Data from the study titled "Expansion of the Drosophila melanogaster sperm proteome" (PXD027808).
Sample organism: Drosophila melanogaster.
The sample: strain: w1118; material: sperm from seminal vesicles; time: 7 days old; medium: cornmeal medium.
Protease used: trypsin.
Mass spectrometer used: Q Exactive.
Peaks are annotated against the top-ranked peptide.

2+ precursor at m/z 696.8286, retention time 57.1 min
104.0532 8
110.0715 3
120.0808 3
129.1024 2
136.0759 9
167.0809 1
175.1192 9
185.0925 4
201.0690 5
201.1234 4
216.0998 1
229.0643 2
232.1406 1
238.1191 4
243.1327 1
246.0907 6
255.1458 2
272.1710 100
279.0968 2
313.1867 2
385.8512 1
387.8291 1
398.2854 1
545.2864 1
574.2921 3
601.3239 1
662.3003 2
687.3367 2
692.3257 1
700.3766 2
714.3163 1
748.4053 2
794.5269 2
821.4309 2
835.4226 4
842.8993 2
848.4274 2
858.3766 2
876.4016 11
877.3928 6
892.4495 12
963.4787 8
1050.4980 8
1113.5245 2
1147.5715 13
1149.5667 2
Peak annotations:
  175.1192 y1 +R
  272.1710 y2 +P
  601.3239 y5 +TID
  748.4053 y6 +F
  835.4226 y7 +S
  892.4495 y8 +G
  963.4787 y9 +A
  1147.5715 y11 +PS
  574.2921 y11++
  246.0907 b2 +MN
  255.1458 y2-NH3
  229.0643 b2-NH3
  167.0809 int(PS-H2O)
  185.0925 int(PS)
  104.0532 imm. M
  120.0808 imm. F
Candidate peptides: {"MNPSAGSFTIDPR": "99%"}
Elemental formula: C59H93N17O20S
Theoretical neutral mass: 1391.6503 Da
Explained intensity: 68%
Bond coverage: 8 of 12
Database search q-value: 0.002
Protein match: Male fertility factor kl5 (kl-5, Q5LJN5)
Species: Drosophila melanogaster